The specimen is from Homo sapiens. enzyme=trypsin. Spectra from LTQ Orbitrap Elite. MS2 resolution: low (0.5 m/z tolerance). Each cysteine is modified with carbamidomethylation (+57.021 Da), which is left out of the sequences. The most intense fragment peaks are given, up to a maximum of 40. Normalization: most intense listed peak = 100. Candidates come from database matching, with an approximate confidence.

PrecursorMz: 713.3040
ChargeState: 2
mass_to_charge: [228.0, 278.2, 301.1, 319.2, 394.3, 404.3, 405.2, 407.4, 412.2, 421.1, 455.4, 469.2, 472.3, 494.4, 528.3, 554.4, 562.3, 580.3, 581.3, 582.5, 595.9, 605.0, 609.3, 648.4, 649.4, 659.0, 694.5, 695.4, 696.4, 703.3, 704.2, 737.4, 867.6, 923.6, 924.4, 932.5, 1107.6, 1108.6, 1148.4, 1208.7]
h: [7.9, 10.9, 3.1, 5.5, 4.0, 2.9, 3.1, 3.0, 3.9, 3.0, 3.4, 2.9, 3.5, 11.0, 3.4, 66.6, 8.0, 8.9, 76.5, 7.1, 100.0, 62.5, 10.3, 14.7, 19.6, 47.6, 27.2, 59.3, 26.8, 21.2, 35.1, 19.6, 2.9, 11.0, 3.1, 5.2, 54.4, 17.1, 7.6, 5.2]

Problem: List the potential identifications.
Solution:
- GCTPSGEGADSEPR(+6.02): confident

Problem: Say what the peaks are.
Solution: 595.9 is y12-H2O^2+; 554.4 is y11^2+; 605.0 is y12^2+; 1107.6 is y11; 704.2 is parent-H2O^2+; 737.4 is y7; 1108.6 is y11 isotope; 494.4 is y4; 923.6 is y9; 278.2 is y2; 609.3 is y5; 1148.4 is b12; 319.2 is b3; 932.5 is b10; 1208.7 is y12; 301.1 is b3-H2O; 407.4 is y3

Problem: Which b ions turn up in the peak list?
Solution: b3, b10 and b12.